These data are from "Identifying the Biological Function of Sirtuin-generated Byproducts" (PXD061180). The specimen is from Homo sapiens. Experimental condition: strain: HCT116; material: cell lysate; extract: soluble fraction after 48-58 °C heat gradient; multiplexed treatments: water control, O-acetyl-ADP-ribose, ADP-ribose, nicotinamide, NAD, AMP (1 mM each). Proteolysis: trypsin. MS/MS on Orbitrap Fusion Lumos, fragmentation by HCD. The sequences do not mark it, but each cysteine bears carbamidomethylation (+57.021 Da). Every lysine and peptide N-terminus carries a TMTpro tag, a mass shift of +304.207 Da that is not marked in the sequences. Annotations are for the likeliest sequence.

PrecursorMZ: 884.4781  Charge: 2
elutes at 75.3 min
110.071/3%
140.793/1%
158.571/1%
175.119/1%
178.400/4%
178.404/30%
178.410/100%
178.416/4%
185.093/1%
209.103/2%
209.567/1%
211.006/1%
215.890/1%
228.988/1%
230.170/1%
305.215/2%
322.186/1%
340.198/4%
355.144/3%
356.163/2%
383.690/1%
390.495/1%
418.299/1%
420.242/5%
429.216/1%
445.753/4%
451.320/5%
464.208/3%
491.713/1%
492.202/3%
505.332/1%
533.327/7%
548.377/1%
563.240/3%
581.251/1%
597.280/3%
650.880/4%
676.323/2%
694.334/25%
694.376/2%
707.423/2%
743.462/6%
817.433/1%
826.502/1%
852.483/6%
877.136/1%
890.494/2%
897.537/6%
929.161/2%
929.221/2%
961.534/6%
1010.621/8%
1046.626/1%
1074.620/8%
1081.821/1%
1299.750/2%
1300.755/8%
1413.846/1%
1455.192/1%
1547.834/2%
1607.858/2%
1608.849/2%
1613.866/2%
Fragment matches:
340.198 → y3
597.280 → y5
694.334 → y6
420.242 → b1
533.327 → b2
743.462 → b4
890.494 → b5
961.534 → b6
1074.620 → b7
322.186 → y3-H2O
826.502 → b5-CH4SO
897.537 → b6-CH4SO
1010.621 → b7-CH4SO
505.332 → a2
1046.626 → a7
852.483 → precursor-CH4SO^2
355.144 → internal-PPC
429.216 → internal-PLM[+15.9949]A
492.202 → internal-PPCH
563.240 → internal-PPCHA
110.071 → imm(H)
305.215 → cleaved tag
Rank 1: DLPLM[+15.9949]ALPPCHAL
Estimated confidence: confident, 99%
Lower-ranked matches: none found
Modifications: oxidation on M5; Formula: C73[13C]7H131N17[15N]2O21S2; Matched intensity: 34%; Species: Homo sapiens; Precursor neutral mass: 1766.942 Da; Residues whose order the peaks leave open: P3-L4, P9-C10, H11-L13